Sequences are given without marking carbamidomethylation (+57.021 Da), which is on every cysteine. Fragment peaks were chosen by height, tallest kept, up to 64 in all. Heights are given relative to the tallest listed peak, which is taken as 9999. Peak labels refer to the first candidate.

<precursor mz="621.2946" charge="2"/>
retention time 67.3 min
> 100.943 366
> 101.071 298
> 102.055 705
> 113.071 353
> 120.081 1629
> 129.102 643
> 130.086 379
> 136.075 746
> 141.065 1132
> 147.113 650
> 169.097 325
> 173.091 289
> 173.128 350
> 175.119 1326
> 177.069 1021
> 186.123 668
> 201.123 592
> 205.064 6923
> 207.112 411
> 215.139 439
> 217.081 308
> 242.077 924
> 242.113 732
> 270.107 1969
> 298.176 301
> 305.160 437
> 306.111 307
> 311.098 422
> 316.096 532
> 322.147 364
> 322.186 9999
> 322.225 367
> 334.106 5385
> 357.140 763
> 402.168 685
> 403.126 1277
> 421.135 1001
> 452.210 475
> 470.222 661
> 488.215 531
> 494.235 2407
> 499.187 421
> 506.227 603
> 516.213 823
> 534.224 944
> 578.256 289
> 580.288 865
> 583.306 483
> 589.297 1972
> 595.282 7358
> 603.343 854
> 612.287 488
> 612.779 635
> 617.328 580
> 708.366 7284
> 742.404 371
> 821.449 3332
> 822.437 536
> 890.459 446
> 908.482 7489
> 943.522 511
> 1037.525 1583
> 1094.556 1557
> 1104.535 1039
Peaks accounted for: 322.186 = y2+ | 908.482 = y8+ | 595.282 = y5+ | 708.366 = y6+ | 205.064 = b2+ | 334.106 = b3+ | 821.449 = y7+ | 494.235 = y4+ | 589.297 = p-CH4SO++ | 270.107 = b3-CH4SO+ | 120.081 = imm(F) | 1037.525 = y9+ | 175.119 = y1+ | 403.126 = b4-H2O+ | 141.065 = b2-CH4SO+ | 177.069 = a2+ | 421.135 = b4+ | 534.224 = b5+ | 516.213 = b5-H2O+ | 357.140 = b4-CH4SO+ | 102.055 = imm(E) | 470.222 = b5-CH4SO+ | 612.779 = p-NH3++ | 506.227 = a5+ | 201.123 = internal SL | 316.096 = b3-H2O+ | 612.287 = p-H2O++ | 583.306 = b6-CH4SO+ | 215.139 = internal IT | 305.160 = y2-NH3+ | 173.128 = internal SL-CO | 217.081 = internal ES | 306.111 = a3+ | 578.256 = y5-NH3+
Ranked matches: {"M[Oxidation]GESLITGDFR": "99%"}
Theoretical neutral mass: 1240.5758 Da | Precursor error: -0.9 ppm | Backbone bonds with an ion: 8 of 10 | Neutral mass: 1240.575 Da | Residues the ladder does not order: M1-G2, G8-D9

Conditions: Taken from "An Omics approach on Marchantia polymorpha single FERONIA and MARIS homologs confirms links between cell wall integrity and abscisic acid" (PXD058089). Sample from Marchantia polymorpha. Conditions of this sample: run type: fraction series; material: thallus with rhizoids; pooled conditions: Tak-1, Tak-2, Mpfer-1, Mpmri-1; extract: strong cation exchange fractionation; fraction: SCX fraction 6. Protease for the digest: trypsin. Setup: Q Exactive Plus, HCD.